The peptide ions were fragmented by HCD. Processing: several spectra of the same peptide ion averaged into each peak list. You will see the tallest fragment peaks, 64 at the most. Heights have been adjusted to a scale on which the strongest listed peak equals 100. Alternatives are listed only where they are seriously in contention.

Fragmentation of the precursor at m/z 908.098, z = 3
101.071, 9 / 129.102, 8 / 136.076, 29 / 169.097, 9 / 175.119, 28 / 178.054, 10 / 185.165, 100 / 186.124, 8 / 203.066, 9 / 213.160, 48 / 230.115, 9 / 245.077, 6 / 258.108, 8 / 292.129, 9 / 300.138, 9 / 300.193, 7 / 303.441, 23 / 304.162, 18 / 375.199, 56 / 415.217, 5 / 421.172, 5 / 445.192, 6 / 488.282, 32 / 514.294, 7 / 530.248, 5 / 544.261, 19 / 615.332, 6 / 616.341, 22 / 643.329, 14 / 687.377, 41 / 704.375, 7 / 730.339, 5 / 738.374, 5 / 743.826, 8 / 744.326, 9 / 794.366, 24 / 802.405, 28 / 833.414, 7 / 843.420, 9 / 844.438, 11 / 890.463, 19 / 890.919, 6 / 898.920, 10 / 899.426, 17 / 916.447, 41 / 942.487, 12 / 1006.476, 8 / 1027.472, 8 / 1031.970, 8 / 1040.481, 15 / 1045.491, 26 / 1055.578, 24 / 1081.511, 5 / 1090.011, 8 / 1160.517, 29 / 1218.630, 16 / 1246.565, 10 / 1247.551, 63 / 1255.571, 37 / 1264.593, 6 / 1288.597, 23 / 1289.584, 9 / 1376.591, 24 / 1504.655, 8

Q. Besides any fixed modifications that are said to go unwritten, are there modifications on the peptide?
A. Negative.

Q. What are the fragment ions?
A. 185.17 is a2, 1247.55 is y11, 375.20 is y3, 213.16 is b2, 916.45 is y8, 687.38 is y6, 1255.57 is y22^2, 488.28 is y4, 136.08 is immonium Y, 1160.52 is y10, 175.12 is y1, 802.41 is y7, 1045.49 is y9, 1376.59 is y12, 1055.58 is b10, 616.34 is y5, 544.26 is b5, 304.16 is y2, 899.43 is y8-NH3, 1218.63 is b11, 1040.48 is y18^2, 643.33 is b6, 942.49 is b9, 1246.57 is y22-H2O^2, 292.13 is internal-YQ, 230.12 is internal-QE-CO, 101.07 is immonium Q, 744.33 is y13-H2O^2+i, 203.07 is internal-SD, 1090.01 is y19^2, 258.11 is internal-QE, 743.83 is y13-H2O^2, 1027.47 is y9-H2O, 186.12 is internal-GK, 1031.97 is y18-NH3^2, 1504.66 is y13, 300.19 is b3, 245.08 is internal-DE, 615.33 is a6, 1081.51 is y19-NH3^2, 738.37 is b13^2, 415.22 is b4, 421.17 is internal-YQE

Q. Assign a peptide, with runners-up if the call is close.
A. LVSDEVGKNLYQESDENDAQIAER, probability 99%

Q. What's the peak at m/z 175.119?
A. m/z 175.119 represents y1, namely the last residue (R), charge 1+.